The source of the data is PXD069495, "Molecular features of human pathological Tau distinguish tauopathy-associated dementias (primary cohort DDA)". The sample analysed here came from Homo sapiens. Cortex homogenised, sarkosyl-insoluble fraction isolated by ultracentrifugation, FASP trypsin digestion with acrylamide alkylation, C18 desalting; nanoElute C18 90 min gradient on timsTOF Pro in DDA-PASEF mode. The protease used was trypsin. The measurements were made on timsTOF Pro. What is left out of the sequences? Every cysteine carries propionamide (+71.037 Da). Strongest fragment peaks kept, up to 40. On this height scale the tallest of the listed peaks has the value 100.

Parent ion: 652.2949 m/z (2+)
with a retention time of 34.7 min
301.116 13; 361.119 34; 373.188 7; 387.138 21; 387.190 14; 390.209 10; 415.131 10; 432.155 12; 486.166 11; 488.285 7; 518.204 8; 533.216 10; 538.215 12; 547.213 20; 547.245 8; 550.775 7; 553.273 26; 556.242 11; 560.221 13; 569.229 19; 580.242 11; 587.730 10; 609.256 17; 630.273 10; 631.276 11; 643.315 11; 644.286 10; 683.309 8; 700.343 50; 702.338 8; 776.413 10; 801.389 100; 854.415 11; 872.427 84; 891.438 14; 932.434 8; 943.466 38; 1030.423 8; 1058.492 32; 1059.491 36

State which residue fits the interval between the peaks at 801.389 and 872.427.
A residue mass of 71.037, that of alanine (A), matches the observed gap of 71.038.

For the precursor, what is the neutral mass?
1302.575 Da, obtained as 2 × (m/z − 1.00728).

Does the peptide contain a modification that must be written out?
Nope.

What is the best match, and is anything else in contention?
#1 MNDAATFYTNR | 99%

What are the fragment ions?
801.389 [y6], 872.427 [y7], 700.343 [y5], 943.466 [y8], 1059.491 [y9+i], 361.119 [b3], 1058.492 [y9], 553.273 [y4], 301.116 [internal NDA], 432.155 [b4], 854.415 [y7-H2O], 486.166 [b5-NH3], 390.209 [y3], 415.131 [b4-NH3], 683.309 [y5-NH3], 373.188 [y3-NH3]

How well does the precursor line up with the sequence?
m/z calculated: 652.2904. Resulting error: +6.9 ppm.

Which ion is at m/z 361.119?
mz=361.119; ion=b3; description=the first 3 residues (MND), charge 1+

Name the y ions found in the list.
y3, y4, y5, y6, y7, y8 and y9.

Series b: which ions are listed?
b3 and b4.